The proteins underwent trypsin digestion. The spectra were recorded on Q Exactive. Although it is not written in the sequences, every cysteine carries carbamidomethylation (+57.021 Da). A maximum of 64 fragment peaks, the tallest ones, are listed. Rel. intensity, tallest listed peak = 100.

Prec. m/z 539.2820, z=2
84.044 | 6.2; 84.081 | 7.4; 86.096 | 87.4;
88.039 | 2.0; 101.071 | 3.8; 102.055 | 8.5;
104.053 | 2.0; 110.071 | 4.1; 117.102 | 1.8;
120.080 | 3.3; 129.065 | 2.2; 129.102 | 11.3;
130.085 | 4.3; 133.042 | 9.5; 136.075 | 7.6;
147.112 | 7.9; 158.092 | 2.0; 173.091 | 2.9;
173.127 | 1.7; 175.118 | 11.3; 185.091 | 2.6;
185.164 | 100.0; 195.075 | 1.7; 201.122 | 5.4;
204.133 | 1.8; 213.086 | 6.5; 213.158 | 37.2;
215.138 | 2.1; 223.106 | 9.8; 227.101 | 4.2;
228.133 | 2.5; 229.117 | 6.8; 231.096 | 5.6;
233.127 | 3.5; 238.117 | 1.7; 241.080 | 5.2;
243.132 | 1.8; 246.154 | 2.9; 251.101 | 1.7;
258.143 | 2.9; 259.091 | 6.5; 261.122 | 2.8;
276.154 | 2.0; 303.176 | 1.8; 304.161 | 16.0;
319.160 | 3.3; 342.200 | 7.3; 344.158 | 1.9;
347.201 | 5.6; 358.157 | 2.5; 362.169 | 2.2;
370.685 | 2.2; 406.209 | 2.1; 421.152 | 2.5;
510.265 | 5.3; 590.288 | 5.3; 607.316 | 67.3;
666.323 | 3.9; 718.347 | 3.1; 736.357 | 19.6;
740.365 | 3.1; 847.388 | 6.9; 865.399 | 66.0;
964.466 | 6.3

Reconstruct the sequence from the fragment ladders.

With a charge of 2+, the precursor at m/z 539.2820 amounts to 1076.549 Da as a neutral molecule.

Here is the y series, read from the C-terminus and starting from water plus a proton (19.018):
y1 175.118: +156.100 = R
y2 246.154: +71.036 = A
y3 347.201: +101.047 = T
y4 510.265: +163.064 = Y
y5 607.316: +97.051 = P
y6 736.357: +129.041 = E
y7 865.399: +129.042 = E
y8 964.466: +99.067 = V
Step from the final y ion to the whole peptide (MH+): 113.09 = L/I

Take a proton (1.007) as the start and read the b series from the N-terminus:
b2 213.158: +212.151 = maybe L/I + V; order not shown
b3 342.200: +129.042 = E

The spectrum matches LVEEPYTAR, whose calculated mass is 1076.550 Da. Telling L from I takes more than these masses.

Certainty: 99%
Annotation: Imm-E-H2O 84.044; Imm-L/I 86.096; Imm-E 102.055; Imm-Y 136.075; y1-NH3 158.092; int. TA 173.091; y1 175.118; a2 185.164; int. VE-CO 201.122; b2 213.158; int. EP 227.101; int. VE 229.117; int. EE-CO 231.096; int. PY-CO 233.127; int. EE-H2O 241.080; y2 246.154; int. EE 259.091; int. PY 261.122; y5 2+ 304.161; b3 342.200; int. PYT-H2O 344.158; y3 347.201; int. VEE 358.157; int. PYT 362.169; y4 510.265; y5-NH3 590.288; y5 607.316; y6-H2O 718.347; y6 736.357; y7-H2O 847.388; y7 865.399; y8 964.466